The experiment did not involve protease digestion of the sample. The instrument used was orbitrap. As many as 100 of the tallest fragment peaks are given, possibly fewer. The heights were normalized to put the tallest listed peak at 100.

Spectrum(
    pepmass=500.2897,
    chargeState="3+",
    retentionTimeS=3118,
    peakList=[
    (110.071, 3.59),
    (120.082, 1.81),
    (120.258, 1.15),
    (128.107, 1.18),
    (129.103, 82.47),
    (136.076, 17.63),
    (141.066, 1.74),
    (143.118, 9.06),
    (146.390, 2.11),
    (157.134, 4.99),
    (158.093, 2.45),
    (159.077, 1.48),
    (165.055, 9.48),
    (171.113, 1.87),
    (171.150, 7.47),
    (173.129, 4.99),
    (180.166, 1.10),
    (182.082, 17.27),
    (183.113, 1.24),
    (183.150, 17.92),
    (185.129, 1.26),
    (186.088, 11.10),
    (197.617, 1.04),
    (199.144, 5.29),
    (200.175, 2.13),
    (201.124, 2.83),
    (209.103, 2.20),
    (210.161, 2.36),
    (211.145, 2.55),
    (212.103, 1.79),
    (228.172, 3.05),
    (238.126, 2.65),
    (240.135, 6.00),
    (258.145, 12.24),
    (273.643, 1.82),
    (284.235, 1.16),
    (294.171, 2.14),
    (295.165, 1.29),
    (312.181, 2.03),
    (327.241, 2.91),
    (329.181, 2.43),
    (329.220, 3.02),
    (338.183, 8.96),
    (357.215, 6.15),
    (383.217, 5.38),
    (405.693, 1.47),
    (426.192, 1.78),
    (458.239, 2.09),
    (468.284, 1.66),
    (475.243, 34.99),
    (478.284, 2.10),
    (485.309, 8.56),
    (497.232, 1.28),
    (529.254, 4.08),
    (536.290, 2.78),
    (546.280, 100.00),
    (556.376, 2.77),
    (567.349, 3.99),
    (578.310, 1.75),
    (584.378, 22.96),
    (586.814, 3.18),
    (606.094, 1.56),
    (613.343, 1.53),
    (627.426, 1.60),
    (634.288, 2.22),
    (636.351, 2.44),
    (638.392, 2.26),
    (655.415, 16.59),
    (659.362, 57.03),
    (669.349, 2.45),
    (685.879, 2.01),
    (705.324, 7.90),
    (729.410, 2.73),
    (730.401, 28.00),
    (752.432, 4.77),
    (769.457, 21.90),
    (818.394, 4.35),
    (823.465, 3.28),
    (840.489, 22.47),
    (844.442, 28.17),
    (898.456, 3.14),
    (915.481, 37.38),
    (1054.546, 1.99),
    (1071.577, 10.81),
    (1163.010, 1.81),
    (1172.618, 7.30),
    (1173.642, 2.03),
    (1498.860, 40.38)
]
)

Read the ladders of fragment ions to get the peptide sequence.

Charge 3+ and m/z 500.2897 put the neutral mass of the precursor at 1497.847 Da.

Start at 19.018 (water plus a proton) and follow the y series from the C-terminus:
y1 182.082: +163.064 = Y
y2 338.183: +156.101 = R
y3 475.243: +137.060 = H
y4 546.280: +71.037 = A
y5 659.362: +113.082 = L/I
y6 730.401: +71.039 = A
y7 844.442: +114.041 = N
y8 915.481: +71.039 = A
y(n) 1071.577: +156.096 = a gap, perhaps R, or G + V
y(n) 1172.618: +101.041 = T
Delta (MH+ - last y): 326.24 = an unread stretch

The b series is read from the N-terminus and starts from a proton (1.007):
b2 228.172: +227.165 = a gap, perhaps K + V
b3 327.241: +99.069 = V
b5 485.309: +158.068 = a gap, perhaps A + S, or G + T
b6 584.378: +99.069 = V
b7 655.415: +71.037 = A
b8 769.457: +114.042 = N
b9 840.489: +71.032 = A

Given the precursor mass, the b ion at 485.309 and the y ion at 1071.577 break bonds that are 57.02 apart: G

The steps fix [227.165 Da]VTGVANALAHRY, where a mass stands for residues that they leave open. L = Leu or Ile.

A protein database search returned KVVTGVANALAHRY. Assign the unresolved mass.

- KV: calculated 227.163, observed 227.165
Whole peptide: calculated 1497.842 Da, measured 1497.847.

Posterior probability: 0.99
Labelled peaks: 110.071 Imm-H, 136.076 Imm-Y, 141.066 int. TG-H2O, 143.118 int. VA-CO, 157.134 int. AL-CO, 158.093 int. AN-CO, 159.077 int. TG, 171.113 int. VA, 171.150 int. VV-CO, 173.129 int. VT-CO, 182.082 y1, 183.113 int. VT-H2O, 185.129 int. AL, 186.088 int. AN, 199.144 int. VV, 200.175 a2, 201.124 int. VT, 209.103 int. AH, 210.161 b2-H2O, 211.145 b2-NH3, 228.172 b2, 238.126 y3 2+, 240.135 int. VTG-H2O, 258.145 int. VTG, 273.643 y4 2+, 327.241 b3, 329.181 int. TGVA, 338.183 y2, 357.215 int. VVTG, 468.284 b5-NH3, 475.243 y3, 485.309 b5, 529.254 y4-NH3, 536.290 y10 2+, 546.280 y4, 567.349 b6-NH3, 584.378 b6, 586.814 y11 2+, 636.351 y12 2+, 638.392 b7-NH3, 655.415 b7, 659.362 y5, 685.879 y13 2+, 730.401 y6, 752.432 b8-NH3, 769.457 b8, 823.465 b9-NH3, 840.489 b9, 844.442 y7, 898.456 y8-NH3, 915.481 y8, 1054.546 y10-NH3, 1071.577 y10, 1172.618 y11, 1498.860 precursor